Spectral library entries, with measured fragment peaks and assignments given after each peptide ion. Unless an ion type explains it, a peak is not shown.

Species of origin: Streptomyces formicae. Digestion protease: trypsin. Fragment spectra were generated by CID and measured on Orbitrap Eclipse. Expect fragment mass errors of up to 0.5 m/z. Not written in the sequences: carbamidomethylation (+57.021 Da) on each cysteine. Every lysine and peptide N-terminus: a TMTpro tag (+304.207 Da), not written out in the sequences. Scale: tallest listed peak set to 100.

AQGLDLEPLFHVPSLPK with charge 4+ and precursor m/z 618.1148
BEGIN PEAKS
  719.93		100 (y10(2+))
  548.37		80 (y2)
  961.49		70 (b15(2+))
  274.67		54 (y2(2+))
  451.74		40 (b6(2+))
  516.30		36 (b7(2+))
  480.38		31 (y10(3+))
  789.47		25 (b5)
  895.97		23 (b14-H2O(2+))
  904.93		16 (b14(2+))
  812.90		15 (b12(2+))
  451.23		14 (y1)
  674.44		14 (b4)
  784.43		12 (y11(2+))
  710.97		11 (y10-H2O(2+))
  561.21		10 (b3 or y12(3+))
  549.28		10 (y2 13C)
  1031.52		10 (b7)
  952.60		7 (b15-H2O(2+))
  504.27		7 (b2)
  790.38		5 (b5 13C)
  840.96		4 (y12(2+))
  902.50		4 (b6)
  694.87		4 (b10(2+))
END PEAKS
Match probability: 0.99

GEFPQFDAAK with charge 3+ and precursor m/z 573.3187
BEGIN PEAKS
  451.34		100 (y1)
  634.28		89 (b9(2+))
  598.78		86 (b8(2+))
  522.35		59 (y2)
  563.26		39 (b7(2+))
  638.30		30 (b3)
  505.83		29 (b6(2+))
  863.46		17 (b5)
  432.31		15 (b5(2+))
  593.41		14 (y3)
  708.42		12 (y4)
  523.41		12 (y2 13C)
  452.30		10 (y1 13C)
  540.76		8 (y7(2+))
  428.16		8 (y5(2+))
  639.21		7 (b3 13C)
  864.42		6 (b5 13C)
  491.26		4 (b2)
  594.36		3 (y3 13C)
  855.46		2 (y5)
  226.13		2 (y1(2+))
  709.30		2 (y4 13C)
END PEAKS
Match probability: 0.99

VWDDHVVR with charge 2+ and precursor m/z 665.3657
BEGIN PEAKS
  820.47		100 (b4)
  510.30		98 (y4)
  625.34		57 (y5)
  705.42		41 (b3)
  656.36		38 (parent-H2O(2+))
  926.43		26 (y7)
  404.33		17 (b1)
  1155.63		16 (b7)
  479.22		10 (b5(2+))
  274.15		9 (y2)
  376.27		7 (a1)
  1056.54		5 (b6)
  821.45		5 (b4 13C)
END PEAKS
Match probability: 0.99

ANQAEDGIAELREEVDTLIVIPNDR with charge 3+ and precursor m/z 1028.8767
BEGIN PEAKS
  1076.55		100 (y19(2+))
  1040.53		61 (y9)
  933.52		57 (b6)
  891.47		35 (y15(2+))
  1455.76		32 (b24(2+))
  1236.14		31 (b20(2+))
  1187.09		27 (b19(2+))
  1303.69		27 (b10)
  1292.74		25 (b21(2+))
  1134.08		22 (y20(2+))
  1355.21		21 (y24(2+))
  501.30		20 (y4)
  956.50		16 (y16(2+) or b15-H2O(2+))
  1130.55		16 (b18(2+))
  934.50		16 (b6 13C)
  1103.55		15 (b8)
  818.45		15 (b5)
  965.51		14 (b15(2+))
  1383.63		14 (y12)
  916.44		12 (b6-NH3 or b14(2+))
  1041.51		10 (y9 13C)
END PEAKS
Match probability: 0.99

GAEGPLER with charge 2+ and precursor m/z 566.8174
BEGIN PEAKS
  958.53		100 (b7)
  557.74		100 (parent-H2O(2+))
  571.33		89 (y5)
  562.30		51 (b3)
  771.36		45 (y7)
  534.25		45 (a3)
  433.23		38 (b2)
  829.51		36 (b6)
  175.04		28 (y1)
  514.25		24 (y4)
  700.45		13 (y6)
  554.28		11 (y5-NH3)
  362.27		10 (b1)
  959.48		9 (b7 13C)
  930.58		8 (a7)
END PEAKS
Match probability: 0.99